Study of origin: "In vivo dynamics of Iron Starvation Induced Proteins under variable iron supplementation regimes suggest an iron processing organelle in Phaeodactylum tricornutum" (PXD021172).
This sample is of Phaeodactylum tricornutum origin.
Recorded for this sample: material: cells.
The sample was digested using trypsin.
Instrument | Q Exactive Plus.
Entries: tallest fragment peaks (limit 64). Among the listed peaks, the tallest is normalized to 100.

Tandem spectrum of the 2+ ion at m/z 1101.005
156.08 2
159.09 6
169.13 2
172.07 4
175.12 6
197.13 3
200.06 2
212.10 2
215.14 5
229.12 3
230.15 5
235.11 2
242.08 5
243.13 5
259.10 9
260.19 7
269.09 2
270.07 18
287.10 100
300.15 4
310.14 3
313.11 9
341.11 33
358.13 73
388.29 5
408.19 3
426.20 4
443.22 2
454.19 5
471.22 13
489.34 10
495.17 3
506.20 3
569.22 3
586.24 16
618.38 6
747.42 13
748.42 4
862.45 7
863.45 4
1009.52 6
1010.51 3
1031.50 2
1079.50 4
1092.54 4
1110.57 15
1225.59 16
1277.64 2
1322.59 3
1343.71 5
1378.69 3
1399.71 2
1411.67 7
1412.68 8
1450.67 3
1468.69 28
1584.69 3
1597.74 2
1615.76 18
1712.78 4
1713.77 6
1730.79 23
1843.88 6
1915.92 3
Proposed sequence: (+57.02)-NDAIDFGWDTFDEETKLK (confidence 0.70); alternatively ND(+57.02)AIDFGWDTFDEETKLK (confidence 0.15)
The doubt is over which residue is modified.
Observed mass: 2199.995 Da
Matched peaks for the leading candidate:
m/z 287.10: b2
m/z 358.13: b3
m/z 341.11: b3-17
m/z 1468.69: y12
m/z 1730.79: y14
m/z 1615.76: y13
m/z 270.07: b2-17
m/z 586.24: b5
m/z 1225.59: y10
m/z 1110.57: y9
m/z 471.22: b4
m/z 747.42: y6
m/z 489.34: y4
m/z 259.10: a2
m/z 1412.68: y11 13C
m/z 862.45: y7
m/z 1411.67: y11
m/z 260.19: y2
m/z 1843.88: y15
m/z 1009.52: y8
m/z 159.09: Imm-W
m/z 1713.77: y14-17
m/z 618.38: y5
m/z 230.15: internal-TK
m/z 388.29: y3
m/z 454.19: b4-17
m/z 172.07: b1
m/z 300.15: internal-DAI
m/z 1712.78: y14-18
m/z 506.20: internal-DFGW
m/z 569.22: b5-17
m/z 229.12: internal-ID
m/z 1450.67: y12-18
m/z 443.22: a4
m/z 1597.74: y13-18
m/z 269.09: b2-18